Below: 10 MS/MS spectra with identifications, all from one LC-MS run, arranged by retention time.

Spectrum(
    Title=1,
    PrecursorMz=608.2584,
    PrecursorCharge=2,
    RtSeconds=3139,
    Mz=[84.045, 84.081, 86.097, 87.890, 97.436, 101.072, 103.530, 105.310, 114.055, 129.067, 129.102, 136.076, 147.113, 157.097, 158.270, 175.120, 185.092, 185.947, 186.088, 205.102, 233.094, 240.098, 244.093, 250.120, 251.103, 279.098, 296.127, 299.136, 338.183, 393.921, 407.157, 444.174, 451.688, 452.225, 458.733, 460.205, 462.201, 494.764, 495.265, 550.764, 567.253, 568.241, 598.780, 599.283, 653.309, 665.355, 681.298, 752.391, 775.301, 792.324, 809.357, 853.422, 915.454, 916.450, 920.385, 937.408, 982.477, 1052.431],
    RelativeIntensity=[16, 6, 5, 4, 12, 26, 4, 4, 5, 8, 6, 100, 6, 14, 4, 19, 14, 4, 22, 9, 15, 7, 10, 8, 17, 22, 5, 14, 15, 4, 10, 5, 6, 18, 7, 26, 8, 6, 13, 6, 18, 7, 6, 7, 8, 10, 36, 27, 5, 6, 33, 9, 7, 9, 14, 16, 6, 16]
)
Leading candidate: YDQQNDNYR
Estimated confidence: firm, 99%
Molecular formula: C50H70N16O20; Intensity explained: 56%; From protein: GTPase-activating Rap/Ran-GAP domain-like protein 3 (Garnl3, Q3V0G7); Protein's organism: Mus musculus; Residues whose order the peaks leave open: none
Fragment ions: y1 (175.120) | y2 (338.183) | y3 (452.225) | y4 (567.253) | y5 (681.298) | y6 (809.357) | y7 (937.408) | y8 (1052.431) | b2 (279.098) | b3 (407.157) | y6-NH3 (792.324) | y7-NH3 (920.385) | y7-H2O²⁺ (460.205) | a2 (251.103) | int(DQ) (244.093) | imm. Q-NH3 (84.045) | imm. Q (101.072) | imm. Y (136.076)

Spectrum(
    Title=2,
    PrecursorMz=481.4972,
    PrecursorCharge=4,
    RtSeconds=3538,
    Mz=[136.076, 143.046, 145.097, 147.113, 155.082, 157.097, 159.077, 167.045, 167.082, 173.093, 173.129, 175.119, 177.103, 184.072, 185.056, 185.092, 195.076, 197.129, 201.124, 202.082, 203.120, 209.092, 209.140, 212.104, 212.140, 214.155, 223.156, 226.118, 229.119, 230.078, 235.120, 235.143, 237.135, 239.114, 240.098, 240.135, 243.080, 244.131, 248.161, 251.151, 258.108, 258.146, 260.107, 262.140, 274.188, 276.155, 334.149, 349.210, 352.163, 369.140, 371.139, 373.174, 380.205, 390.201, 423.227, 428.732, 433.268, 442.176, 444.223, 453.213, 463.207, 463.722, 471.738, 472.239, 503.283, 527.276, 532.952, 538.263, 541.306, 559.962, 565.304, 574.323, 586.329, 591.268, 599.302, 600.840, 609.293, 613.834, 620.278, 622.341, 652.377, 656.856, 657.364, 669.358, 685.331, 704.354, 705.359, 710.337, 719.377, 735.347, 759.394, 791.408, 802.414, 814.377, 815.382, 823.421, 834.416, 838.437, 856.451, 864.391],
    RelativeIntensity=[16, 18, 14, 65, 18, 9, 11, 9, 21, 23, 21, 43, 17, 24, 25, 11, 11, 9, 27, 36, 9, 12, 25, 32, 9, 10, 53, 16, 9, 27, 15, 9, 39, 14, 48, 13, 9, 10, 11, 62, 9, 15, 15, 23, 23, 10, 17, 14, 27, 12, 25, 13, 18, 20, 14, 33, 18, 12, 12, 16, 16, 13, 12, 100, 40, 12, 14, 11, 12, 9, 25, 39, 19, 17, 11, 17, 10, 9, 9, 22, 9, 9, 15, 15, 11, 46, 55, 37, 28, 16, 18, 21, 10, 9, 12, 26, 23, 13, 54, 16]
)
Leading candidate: NDPNKQEQIPHSSVTTK
Estimated confidence: firm, 99%
Molecular formula: C80H131N25O30; Intensity explained: 17%; From protein: Paraneoplastic antigen-like protein 5 (Pnma5, Q5DTT8); Protein's organism: Mus musculus; Residues whose order the peaks leave open: N1-D2, N4-I9, S12-V14
Fragment ions: y1 (147.113) | y2 (248.161) | y3 (349.210) | y6 (622.341) | y7 (759.394) | y7²⁺ (380.205) | y8 (856.451) | y8²⁺ (428.732) | y14³⁺ (532.952) | y15³⁺ (565.304) | b2 (230.078) | y8-H2O (838.437) | a2 (202.082)

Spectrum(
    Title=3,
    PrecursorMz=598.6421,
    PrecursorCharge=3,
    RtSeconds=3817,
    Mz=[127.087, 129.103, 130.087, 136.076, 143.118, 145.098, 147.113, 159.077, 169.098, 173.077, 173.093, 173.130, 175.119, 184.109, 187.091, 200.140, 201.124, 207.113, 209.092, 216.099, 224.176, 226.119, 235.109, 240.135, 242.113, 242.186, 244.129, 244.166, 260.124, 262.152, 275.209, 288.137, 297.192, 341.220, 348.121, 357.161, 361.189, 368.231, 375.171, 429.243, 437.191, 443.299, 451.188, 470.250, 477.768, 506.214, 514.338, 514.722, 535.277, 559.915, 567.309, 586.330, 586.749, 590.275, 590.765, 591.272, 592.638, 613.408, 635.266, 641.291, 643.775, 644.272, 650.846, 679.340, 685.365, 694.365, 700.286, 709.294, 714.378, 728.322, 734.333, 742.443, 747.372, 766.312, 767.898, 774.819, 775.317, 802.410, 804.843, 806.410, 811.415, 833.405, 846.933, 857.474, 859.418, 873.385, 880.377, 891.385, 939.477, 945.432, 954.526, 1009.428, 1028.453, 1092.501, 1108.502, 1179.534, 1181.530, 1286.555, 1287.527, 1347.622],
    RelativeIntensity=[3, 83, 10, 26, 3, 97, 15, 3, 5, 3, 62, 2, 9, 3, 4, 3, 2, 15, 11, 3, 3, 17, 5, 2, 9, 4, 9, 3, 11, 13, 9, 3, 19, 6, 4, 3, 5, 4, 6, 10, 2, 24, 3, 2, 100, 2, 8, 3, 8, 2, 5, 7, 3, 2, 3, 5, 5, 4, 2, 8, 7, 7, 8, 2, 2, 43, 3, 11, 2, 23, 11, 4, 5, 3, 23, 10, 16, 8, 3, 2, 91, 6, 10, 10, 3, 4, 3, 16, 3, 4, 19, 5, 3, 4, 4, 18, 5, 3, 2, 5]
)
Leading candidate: TASFSESRADEVAPAKK
Estimated confidence: firm, 99%
Molecular formula: C76H124N22O28; Intensity explained: 55%; From protein: ATP-citrate synthase (Acly, Q91V92); Protein's organism: Mus musculus; Residues whose order the peaks leave open: S7-A9, P14-A15
Fragment ions: y1 (147.113) | y2 (275.209) | y4 (443.299) | y5 (514.338) | y6 (613.408) | y7 (742.443) | y8 (857.474) | y8²⁺ (429.243) | y11²⁺ (586.330) | y12²⁺ (650.846) | y13²⁺ (694.365) | y14²⁺ (767.898) | y15²⁺ (811.415) | y16²⁺ (846.933) | b2 (173.093) | b3 (260.124) | y1-H2O (129.103) | y1-NH3 (130.087) | y13-H2O²⁺ (685.365) | y15-H2O²⁺ (802.410) | b3-H2O (242.113) | a2 (145.098) | prec-H2O³⁺ (592.638) | int(AS) (159.077) | int(AP) (169.098) | int(AK) (200.140) | int(SF-CO) (207.113) | int(SF) (235.109) | int(APA) (240.135) | int(PAK) (297.192) | int(APAK) (368.231)

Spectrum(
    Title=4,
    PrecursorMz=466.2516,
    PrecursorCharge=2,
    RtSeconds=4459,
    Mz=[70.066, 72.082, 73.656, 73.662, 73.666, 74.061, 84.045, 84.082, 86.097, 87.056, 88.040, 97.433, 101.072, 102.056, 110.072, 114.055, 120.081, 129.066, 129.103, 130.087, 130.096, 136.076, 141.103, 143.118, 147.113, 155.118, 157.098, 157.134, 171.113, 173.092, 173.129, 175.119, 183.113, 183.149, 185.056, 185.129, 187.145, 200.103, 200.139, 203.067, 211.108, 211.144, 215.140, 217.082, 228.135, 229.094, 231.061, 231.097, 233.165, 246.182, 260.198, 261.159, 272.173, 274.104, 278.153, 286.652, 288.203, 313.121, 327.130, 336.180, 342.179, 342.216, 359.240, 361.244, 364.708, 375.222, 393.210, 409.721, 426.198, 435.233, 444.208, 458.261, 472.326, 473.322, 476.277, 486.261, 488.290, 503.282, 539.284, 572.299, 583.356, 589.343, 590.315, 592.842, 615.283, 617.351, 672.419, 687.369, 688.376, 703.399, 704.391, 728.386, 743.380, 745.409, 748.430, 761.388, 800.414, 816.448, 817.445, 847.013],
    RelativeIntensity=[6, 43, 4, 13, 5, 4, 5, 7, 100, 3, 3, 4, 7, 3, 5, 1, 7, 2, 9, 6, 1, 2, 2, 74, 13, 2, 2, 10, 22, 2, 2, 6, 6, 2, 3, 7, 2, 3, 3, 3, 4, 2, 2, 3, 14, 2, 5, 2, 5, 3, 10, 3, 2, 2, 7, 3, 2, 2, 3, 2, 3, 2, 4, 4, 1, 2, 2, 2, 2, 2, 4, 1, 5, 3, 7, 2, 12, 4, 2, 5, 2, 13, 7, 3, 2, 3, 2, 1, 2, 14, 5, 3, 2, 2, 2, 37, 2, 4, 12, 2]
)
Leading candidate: AVGDTPIMK
Estimated confidence: firm, 99%
Molecular formula: C40H70N10O13S; Intensity explained: 58%; From protein: Ubiquitin-like protein ATG12 (Atg12, Q9CQY1); Protein's organism: Mus musculus; Residues whose order the peaks leave open: A1-V2, P6-I7
Fragment ions: y1 (147.113) | y2 (278.153) | y4 (488.290) | y5 (589.343) | y7 (761.388) | b2 (171.113) | b3 (228.135) | b5 (444.208) | y1-H2O (129.103) | y1-NH3 (130.087) | y7-H2O (743.380) | b5-H2O (426.198) | a2 (143.118) | a3 (200.139) | int(VG) (157.098) | int(PI-CO) (183.149) | int(PI) (211.144) | int(DT) (217.082) | int(GDT) (274.104) | imm. P (70.066) | imm. V (72.082) | imm. T (74.061) | imm. K-NH3 (84.082) | imm. L/I (86.097) | imm. D (88.040)
Apparently also in the isolation window: DDLSGADIK, charge 2, m/z 467.23; its peaks: b2 (231.061) | y2 (260.198) | y3 (375.222) | y5 (503.282) | y6 (590.315) | y7 (703.399)

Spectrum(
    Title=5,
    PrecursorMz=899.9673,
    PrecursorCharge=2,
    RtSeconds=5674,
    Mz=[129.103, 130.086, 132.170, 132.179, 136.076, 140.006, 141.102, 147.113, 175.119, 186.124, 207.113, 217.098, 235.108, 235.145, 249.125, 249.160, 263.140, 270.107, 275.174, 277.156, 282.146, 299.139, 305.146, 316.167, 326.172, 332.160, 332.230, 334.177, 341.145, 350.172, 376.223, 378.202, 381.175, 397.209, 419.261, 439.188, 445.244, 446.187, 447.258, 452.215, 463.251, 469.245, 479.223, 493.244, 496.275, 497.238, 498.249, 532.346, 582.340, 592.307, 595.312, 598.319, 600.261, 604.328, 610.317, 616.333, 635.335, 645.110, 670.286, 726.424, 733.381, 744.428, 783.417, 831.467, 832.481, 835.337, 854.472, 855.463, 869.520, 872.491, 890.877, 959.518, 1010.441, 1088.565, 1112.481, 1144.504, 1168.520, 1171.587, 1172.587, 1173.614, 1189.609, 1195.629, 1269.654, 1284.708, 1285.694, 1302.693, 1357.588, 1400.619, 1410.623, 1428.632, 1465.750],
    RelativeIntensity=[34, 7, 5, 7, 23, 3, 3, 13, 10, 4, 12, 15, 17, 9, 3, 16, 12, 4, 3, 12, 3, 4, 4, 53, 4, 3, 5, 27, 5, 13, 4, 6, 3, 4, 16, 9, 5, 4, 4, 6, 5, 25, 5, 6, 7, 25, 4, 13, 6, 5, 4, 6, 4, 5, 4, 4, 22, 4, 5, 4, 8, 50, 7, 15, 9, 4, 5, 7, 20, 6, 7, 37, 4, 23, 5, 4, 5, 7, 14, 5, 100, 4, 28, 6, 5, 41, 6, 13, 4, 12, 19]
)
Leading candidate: FSVYITESQPDLSGKK
Estimated confidence: firm, 99%
Molecular formula: C81H127N19O27; Intensity explained: 68%; From protein: Translation initiation factor eIF2B subunit alpha (Eif2b1, Q99LC8); Protein's organism: Mus musculus; Residues whose order the peaks leave open: F1-S2, P10-D11, G14-K15
Fragment ions: y1 (147.113) | y3 (332.230) | y4 (419.261) | y5 (532.346) | y7 (744.428) | y8 (872.491) | y9 (959.518) | y10 (1088.565) | y11 (1189.609) | y11²⁺ (595.312) | y12 (1302.693) | y13 (1465.750) | y13²⁺ (733.381) | b2 (235.108) | b3 (334.177) | b4 (497.238) | y1-H2O (129.103) | y1-NH3 (130.086) | y7-H2O (726.424) | y8-H2O (854.472) | y8-NH3 (855.463) | y11-H2O (1171.587) | y11-NH3 (1172.587) | b2-H2O (217.098) | b3-H2O (316.167) | a2 (207.113) | a4 (469.245) | int(GK) (186.124) | int(VY-CO) (235.145) | int(YI-CO) (249.160) | int(VY) (263.140) | int(YI) (277.156) | int(PDL) (326.172) | int(SVY-H2O) (332.160) | int(QPD) (341.145) | int(SVY) (350.172) | int(VYI) (376.223) | int(YIT) (378.202) | int(TESQ) (446.187) | int(PDLSGK) (598.319) | imm. Y (136.076)

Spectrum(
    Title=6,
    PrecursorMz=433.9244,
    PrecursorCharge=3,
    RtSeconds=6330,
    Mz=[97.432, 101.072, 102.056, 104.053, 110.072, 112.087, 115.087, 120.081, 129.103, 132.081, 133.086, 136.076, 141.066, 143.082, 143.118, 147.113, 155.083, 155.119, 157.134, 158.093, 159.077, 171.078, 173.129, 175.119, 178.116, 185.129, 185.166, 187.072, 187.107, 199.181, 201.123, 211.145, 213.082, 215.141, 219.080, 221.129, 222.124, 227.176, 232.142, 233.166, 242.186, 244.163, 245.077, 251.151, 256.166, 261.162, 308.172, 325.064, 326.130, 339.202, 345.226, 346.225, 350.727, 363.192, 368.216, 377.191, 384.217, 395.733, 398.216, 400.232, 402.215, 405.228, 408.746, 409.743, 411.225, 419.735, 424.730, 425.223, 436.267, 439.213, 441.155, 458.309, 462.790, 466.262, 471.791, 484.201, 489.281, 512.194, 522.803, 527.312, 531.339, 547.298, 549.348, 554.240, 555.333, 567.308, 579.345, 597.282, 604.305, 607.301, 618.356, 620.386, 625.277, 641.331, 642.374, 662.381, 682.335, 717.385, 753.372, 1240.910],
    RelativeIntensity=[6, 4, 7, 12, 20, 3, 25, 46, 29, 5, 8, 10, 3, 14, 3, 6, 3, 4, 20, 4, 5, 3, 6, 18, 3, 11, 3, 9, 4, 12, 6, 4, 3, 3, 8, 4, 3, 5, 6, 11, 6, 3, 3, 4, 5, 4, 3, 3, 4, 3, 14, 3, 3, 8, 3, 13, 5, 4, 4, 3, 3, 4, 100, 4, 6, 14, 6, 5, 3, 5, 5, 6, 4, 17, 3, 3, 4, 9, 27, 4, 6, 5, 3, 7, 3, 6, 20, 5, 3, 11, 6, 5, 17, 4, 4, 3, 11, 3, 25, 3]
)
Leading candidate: AALLDPFAAVRR
Estimated confidence: good, 90%
Molecular formula: C59H98N18O15; Intensity explained: 34%; From protein: Dynein axonemal assembly factor 5 (Dnaaf5, B9EJR8); Protein's organism: Mus musculus; Residues whose order the peaks leave open: P6-R11
Fragment ions: y1 (175.119) | y7²⁺ (408.746) | y8²⁺ (466.262) | y9²⁺ (522.803) | y10²⁺ (579.345) | b2 (143.082) | b3 (256.166) | y1-NH3 (158.093) | y5-NH3 (555.333) | y7-NH3²⁺ (400.232) | a2 (115.087) | int(PFAAVR) (642.374) | imm. R-NH3 (112.087) | imm. F (120.081)

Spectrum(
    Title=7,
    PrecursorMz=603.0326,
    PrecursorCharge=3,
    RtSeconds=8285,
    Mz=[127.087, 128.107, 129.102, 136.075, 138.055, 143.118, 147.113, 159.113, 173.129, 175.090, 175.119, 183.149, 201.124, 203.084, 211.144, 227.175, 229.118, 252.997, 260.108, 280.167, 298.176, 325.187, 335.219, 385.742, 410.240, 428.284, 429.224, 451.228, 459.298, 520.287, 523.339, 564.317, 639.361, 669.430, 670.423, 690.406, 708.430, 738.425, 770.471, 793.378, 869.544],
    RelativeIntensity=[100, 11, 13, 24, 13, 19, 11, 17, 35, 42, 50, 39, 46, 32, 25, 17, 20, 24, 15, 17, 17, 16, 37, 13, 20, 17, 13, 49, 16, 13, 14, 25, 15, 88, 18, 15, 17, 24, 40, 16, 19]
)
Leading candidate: LSPLPSLMVVTPLAQIK
Estimated confidence: firm, 99%
Molecular formula: C84H147N19O22S; Intensity explained: 36%; From protein: BCAS3 microtubule associated cell migration factor (Bcas3, Q8CCN5); Protein's organism: Mus musculus; Residues whose order the peaks leave open: L1-S2, L4-L7, M8-V9, P12-L13, A14-I16
Fragment ions: y1 (147.113) | y4 (459.298) | y6 (669.430) | y6²⁺ (335.219) | y7 (770.471) | y7²⁺ (385.742) | y8 (869.544) | b2 (201.124) | b3 (298.176) | b7 (708.430) | y1-H2O (129.102) | b3-H2O (280.167) | a2 (173.129) | int(PLAQ) (410.240)

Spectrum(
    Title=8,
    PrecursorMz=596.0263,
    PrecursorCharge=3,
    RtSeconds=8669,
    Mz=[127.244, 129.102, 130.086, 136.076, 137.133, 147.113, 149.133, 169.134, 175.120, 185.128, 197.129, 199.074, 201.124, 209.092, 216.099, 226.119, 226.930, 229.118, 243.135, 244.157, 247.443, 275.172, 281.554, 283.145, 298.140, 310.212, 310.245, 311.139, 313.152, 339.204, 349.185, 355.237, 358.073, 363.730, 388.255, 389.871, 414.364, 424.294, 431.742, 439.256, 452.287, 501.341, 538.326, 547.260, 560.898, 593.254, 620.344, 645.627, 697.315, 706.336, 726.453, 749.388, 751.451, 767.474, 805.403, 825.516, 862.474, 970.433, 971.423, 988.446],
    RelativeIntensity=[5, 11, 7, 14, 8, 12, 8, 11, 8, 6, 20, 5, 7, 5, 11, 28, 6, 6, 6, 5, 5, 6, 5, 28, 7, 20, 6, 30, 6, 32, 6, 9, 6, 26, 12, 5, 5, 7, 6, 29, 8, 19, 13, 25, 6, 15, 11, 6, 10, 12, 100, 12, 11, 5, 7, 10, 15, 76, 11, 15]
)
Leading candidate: YFIPVIEVVPQILQK
Estimated confidence: firm, 99%
Molecular formula: C88H140N18O21; Intensity explained: 49%; From protein: Ubiquitin carboxyl-terminal hydrolase 9Y (Usp9y, F8VPU6); Protein's organism: Mus musculus; Residues whose order the peaks leave open: Y1-F2, I3-V5, I6-E7, P10-Q11
Fragment ions: y1 (147.113) | y2 (275.172) | y3 (388.255) | y4 (501.341) | y6 (726.453) | y6²⁺ (363.730) | y7 (825.516) | b2 (311.139) | b5 (620.344) | b7 (862.474) | y1-H2O (129.102) | y1-NH3 (130.086) | a2 (283.145) | int(IPV) (310.212) | int(PQI) (339.204) | int(QIL) (355.237) | int(PVIE) (439.256) | int(PQIL) (452.287) | int(PVIEV) (538.326) | imm. Y (136.076)

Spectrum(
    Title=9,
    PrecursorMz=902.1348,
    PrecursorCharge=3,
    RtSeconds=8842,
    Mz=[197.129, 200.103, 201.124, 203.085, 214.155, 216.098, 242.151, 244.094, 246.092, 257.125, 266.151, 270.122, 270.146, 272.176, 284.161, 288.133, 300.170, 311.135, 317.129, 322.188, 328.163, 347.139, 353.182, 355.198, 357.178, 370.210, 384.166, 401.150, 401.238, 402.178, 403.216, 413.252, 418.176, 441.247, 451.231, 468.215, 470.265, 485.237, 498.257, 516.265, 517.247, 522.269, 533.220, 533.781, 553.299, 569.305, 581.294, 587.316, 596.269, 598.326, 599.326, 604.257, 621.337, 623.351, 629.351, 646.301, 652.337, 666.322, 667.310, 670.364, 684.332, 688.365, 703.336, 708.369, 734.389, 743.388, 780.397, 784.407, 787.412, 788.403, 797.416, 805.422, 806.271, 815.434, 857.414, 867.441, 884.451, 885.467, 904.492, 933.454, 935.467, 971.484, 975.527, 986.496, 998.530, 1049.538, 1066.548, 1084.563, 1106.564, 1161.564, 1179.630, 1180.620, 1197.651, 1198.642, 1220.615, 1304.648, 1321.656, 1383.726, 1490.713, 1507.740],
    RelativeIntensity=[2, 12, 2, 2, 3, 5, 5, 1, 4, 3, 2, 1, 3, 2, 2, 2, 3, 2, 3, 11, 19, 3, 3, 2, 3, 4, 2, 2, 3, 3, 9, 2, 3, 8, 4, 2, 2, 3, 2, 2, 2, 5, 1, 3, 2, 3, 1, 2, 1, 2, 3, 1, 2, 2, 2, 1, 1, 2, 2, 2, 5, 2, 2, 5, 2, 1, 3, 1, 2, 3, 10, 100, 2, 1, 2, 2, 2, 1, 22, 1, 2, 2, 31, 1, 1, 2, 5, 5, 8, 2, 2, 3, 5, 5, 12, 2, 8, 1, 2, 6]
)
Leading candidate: AQQLQDISSLLWTNMAVPSVAEFR
Estimated confidence: firm, 99%
Molecular formula: C120H190N32O37S; Intensity explained: 85%; From protein: Midasin (Mdn1, A2ANY6); Protein's organism: Mus musculus; Residues whose order the peaks leave open: A1-Q2, F23-R24
Fragment ions: y2 (322.188) | y3 (451.231) | y4 (522.269) | y5 (621.337) | y6 (708.369) | y7 (805.422) | y7²⁺ (403.216) | y8 (904.492) | y9 (975.527) | y10 (1106.564) | y11 (1220.615) | y12 (1321.656) | y13 (1507.740) | b2 (200.103) | b3 (328.163) | b4 (441.247) | b5 (569.305) | b6 (684.332) | b7 (797.416) | b8 (884.451) | b9 (971.484) | b10 (1084.563) | b11 (1197.651) | b12 (1383.726) | y7-H2O (787.412) | y7-NH3 (788.403) | y13-NH3 (1490.713) | b3-NH3 (311.135) | b6-H2O (666.322) | b6-NH3 (667.310) | b7-NH3 (780.397) | b10-H2O (1066.548) | b11-H2O (1179.630) | b11-NH3 (1180.620) | a3 (300.170) | a4 (413.252) | int(VP) (197.129) | int(IS) (201.124) | int(MA) (203.085) | int(QL-CO) (214.155) | int(TN) (216.098) | int(QL) (242.151) | int(QD) (244.094) | int(NM) (246.092) | int(QQ) (257.125) | int(VPS-H2O) (266.151) | int(WT-H2O) (270.122) | int(VPS) (284.161) | int(WT) (288.133) | int(NMA) (317.129) | int(TNM) (347.139) | int(AVPS) (355.198) | int(LQD) (357.178) | int(QQL) (370.210) | int(WTN-H2O) (384.166) | int(ISSL) (401.238) | int(WTN) (402.178) | int(TNMA) (418.176) | int(LQDI) (470.265) | int(QLQD) (485.237) | int(WTNM) (533.220)

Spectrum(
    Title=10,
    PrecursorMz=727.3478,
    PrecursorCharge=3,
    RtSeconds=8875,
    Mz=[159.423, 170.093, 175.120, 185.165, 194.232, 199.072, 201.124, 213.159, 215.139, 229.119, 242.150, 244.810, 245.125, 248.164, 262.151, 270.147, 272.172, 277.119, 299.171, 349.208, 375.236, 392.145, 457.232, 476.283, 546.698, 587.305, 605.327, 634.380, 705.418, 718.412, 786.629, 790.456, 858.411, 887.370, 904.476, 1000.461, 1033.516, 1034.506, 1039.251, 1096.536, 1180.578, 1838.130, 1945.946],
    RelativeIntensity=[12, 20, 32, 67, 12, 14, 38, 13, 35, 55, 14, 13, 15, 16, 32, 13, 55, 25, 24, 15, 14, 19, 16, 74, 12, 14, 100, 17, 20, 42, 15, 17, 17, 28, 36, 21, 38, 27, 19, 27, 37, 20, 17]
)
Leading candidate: VELDADEDIFEDALETISR
Estimated confidence: firm, 99%
Molecular formula: C93H146N22O38; Intensity explained: 56%; From protein: Tetratricopeptide repeat protein 39B (Ttc39b, Q8BYY4); Protein's organism: Mus musculus; Residues whose order the peaks leave open: V1-E2, L3-D4, A5-D8, D12-A13
Fragment ions: y1 (175.120) | y2 (262.151) | y3 (375.236) | y4 (476.283) | y5 (605.327) | y6 (718.412) | y8 (904.476) | y9 (1033.516) | y10 (1180.578) | b2 (229.119) | b4 (457.232) | b8 (887.370) | b9 (1000.461) | y2-NH3 (245.125) | a2 (201.124) | int(TI) (215.139) | int(FE) (277.119) | int(FED) (392.145)

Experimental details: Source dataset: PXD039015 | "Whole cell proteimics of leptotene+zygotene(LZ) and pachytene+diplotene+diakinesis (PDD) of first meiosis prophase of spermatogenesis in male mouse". The sample under study is from Mus musculus. The protease here was trypsin. Instrument: Q Exactive Plus; fragmentation: HCD.